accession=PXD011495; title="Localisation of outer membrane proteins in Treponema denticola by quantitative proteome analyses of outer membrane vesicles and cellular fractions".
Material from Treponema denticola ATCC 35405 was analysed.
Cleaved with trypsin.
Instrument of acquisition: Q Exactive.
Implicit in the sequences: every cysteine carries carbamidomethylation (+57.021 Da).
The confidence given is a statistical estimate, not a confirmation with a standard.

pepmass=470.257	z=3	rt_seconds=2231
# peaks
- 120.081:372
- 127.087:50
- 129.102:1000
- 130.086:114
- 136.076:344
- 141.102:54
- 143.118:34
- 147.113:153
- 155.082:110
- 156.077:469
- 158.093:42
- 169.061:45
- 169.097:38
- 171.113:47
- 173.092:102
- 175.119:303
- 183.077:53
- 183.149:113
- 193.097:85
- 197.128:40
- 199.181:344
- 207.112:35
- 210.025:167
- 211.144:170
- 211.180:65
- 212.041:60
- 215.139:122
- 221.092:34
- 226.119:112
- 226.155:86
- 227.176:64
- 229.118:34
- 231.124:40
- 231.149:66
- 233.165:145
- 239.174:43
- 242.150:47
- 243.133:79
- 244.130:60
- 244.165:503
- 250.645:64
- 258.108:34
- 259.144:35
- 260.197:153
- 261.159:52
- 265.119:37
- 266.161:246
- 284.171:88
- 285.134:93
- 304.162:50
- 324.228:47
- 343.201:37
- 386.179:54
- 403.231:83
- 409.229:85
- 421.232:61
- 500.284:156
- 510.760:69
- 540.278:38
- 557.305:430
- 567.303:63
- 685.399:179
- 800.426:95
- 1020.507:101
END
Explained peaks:
immonium F: 120.08
immonium Y: 136.08
y1-NH3: 158.09
y1: 175.12
y4²⁺: 250.65
b2-NH3: 259.14
y2: 304.16
y6²⁺: 343.20
y3: 403.23
y4: 500.28
y9²⁺: 510.76
y5-NH3: 540.28
y5: 557.31
y10²⁺: 567.30
y6: 685.40
y7: 800.43
y9: 1020.51
Potential peptides:
1. KFLGYDKGPVER, confident, 99%
Formula: C65H101N17O18; Calculated mass: 1407.7510 Da; Explained intensity: 30%; From protein: Oligopeptide/dipeptide ABC transporter, permease protein (TDE_1070, F7ITG6); Organism: Treponema denticola; Measured neutral mass: 1407.749 Da; Order taken from the database: K1-F2, G4-Y5